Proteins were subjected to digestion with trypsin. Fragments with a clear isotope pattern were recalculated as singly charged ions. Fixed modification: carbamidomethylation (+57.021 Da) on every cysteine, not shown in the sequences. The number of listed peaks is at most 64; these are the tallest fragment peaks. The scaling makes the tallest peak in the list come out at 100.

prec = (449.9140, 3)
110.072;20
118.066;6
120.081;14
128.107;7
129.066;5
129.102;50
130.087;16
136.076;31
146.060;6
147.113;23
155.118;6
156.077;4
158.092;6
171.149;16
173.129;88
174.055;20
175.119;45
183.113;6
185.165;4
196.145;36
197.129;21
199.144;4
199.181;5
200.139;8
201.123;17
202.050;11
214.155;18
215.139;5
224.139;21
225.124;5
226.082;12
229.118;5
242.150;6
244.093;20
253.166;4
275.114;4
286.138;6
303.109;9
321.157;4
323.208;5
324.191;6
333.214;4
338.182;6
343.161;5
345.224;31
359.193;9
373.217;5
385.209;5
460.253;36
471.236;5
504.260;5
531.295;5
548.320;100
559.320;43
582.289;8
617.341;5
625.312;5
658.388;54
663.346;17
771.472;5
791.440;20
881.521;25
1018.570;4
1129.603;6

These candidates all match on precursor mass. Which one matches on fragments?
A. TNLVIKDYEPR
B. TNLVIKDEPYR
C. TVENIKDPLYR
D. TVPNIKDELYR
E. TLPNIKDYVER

Candidate C, TVENIKDPLYR.

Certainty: firm
What each peak is: immonium Y 136.08 | y1-NH3 158.09 | a2 173.13 | y1 175.12 | b2-H2O 183.11 | b2 201.12 | y2-NH3 321.16 | y2 338.18 | VEN internal 343.16 | y4-NH3 531.30 | y4 548.32 | y5 663.35 | y6 791.44 | y8 1018.57 | y9-H2O 1129.60